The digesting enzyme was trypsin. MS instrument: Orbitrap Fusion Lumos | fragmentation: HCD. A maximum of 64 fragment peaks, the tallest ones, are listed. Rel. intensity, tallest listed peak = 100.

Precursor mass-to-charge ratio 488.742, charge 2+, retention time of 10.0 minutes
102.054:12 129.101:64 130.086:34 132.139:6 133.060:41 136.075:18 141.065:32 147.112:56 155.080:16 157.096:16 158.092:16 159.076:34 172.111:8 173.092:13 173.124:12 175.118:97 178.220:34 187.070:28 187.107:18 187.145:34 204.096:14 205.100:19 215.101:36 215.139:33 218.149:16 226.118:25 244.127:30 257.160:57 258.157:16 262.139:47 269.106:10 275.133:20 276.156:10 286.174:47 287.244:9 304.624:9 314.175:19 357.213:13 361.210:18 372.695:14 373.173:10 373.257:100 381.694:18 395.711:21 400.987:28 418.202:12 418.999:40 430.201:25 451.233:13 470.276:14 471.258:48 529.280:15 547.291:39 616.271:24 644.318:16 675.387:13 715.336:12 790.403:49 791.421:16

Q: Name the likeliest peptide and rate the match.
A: GEDKWVDK (99%)

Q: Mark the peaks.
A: 102.054 [E immonium] | 129.101 [y1-H2O] | 130.086 [y1-NH3] | 147.112 [y1] | 159.076 [a2] | 187.070 [b2] | 244.127 [y2-H2O] | 262.139 [y2] | 361.210 [y3] | 373.173 [internal-EDK] | 395.711 [y6++] | 430.201 [b4] | 451.233 [y7-H2O++] | 529.280 [y4-H2O] | 547.291 [y4] | 616.271 [b5] | 675.387 [y5] | 715.336 [b6] | 790.403 [y6]